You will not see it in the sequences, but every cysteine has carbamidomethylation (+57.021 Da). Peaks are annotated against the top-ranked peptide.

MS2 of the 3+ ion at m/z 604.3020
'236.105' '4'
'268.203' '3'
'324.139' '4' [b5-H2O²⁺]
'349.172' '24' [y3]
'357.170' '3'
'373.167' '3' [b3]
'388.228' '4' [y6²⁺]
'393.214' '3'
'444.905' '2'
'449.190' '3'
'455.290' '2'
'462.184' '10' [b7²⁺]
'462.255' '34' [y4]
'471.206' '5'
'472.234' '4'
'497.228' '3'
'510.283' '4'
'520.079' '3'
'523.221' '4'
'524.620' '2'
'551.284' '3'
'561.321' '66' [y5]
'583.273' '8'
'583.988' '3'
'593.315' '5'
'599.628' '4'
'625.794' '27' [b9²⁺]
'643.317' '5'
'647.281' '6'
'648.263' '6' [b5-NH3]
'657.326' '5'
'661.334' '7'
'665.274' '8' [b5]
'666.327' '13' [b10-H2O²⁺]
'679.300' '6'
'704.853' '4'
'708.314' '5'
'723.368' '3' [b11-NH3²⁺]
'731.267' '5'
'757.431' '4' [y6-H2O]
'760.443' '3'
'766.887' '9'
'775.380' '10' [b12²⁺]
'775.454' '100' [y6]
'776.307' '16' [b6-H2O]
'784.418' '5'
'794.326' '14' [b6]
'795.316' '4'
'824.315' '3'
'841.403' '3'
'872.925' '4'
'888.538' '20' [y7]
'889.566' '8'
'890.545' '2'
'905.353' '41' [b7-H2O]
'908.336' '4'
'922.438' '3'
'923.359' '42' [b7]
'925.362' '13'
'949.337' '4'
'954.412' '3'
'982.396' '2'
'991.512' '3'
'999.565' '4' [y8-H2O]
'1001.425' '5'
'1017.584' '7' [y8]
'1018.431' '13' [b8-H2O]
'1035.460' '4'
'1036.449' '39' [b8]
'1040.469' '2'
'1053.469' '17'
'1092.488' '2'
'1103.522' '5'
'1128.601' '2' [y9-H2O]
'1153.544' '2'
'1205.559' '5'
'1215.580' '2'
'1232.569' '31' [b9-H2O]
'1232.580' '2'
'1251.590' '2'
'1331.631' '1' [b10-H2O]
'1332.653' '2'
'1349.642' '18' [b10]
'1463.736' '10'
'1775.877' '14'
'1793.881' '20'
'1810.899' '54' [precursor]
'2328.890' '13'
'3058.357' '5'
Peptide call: EDKYEEEIK(+86.04)VLSDK
Reliability: 90%
Molecular formula: C79H127N17O31 | Mass error: -2.3 ppm | Explained intensity: 68% | Bonds covered: 9 of 13 | Source protein: Tropomyosin alpha-1 chain (Tpm1, P58771) | Position in protein: 218-231 | Species: Mus musculus | Neutral mass: 1809.884 Da | Order taken from the database: E1-K3, Y4-E5, D13-K14

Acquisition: Source species: Mus musculus. Conditions of this sample: material: kidney. For digestion, trypsin was used. The instrument used was timsTOF Pro. Multiply charged fragments may be listed at their singly charged m/z, since the data were charge-deconvoluted.